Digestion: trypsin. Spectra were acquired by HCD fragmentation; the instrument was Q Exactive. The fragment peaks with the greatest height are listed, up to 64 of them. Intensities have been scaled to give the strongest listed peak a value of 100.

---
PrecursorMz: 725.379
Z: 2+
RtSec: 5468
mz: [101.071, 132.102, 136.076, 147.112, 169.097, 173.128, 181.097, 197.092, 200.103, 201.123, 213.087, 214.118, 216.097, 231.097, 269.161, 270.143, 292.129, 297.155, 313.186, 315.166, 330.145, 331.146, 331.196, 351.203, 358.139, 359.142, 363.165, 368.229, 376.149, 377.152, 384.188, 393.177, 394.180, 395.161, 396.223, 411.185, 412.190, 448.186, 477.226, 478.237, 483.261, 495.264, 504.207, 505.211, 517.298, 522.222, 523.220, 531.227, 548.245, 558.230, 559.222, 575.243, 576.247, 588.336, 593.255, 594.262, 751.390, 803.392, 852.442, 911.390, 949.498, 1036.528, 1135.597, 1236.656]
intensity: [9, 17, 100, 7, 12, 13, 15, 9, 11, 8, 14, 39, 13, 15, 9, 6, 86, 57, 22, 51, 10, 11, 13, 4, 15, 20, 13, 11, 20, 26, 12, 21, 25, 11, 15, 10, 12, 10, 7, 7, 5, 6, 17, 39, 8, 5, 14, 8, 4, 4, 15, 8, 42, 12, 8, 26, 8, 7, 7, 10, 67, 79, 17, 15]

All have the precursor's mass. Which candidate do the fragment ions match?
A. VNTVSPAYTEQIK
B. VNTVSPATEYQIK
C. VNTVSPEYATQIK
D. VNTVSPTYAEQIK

Answer: D

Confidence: 0.90
Assigned peaks: y1 = 147.112, y4 = 517.298, y5 = 588.336, y6 = 751.390, y7 = 852.442, y8 = 949.498, y9 = 1036.528, y10 = 1135.597, y11 = 1236.656, b2 = 214.118, b3 = 315.166, b2-NH3 = 197.092, b3-H2O = 297.155, b4-H2O = 396.223, b5-H2O = 483.261, int TV-CO = 173.128, int TV = 201.123, int NT = 216.097, Imm-Q = 101.071, Imm-Y = 136.076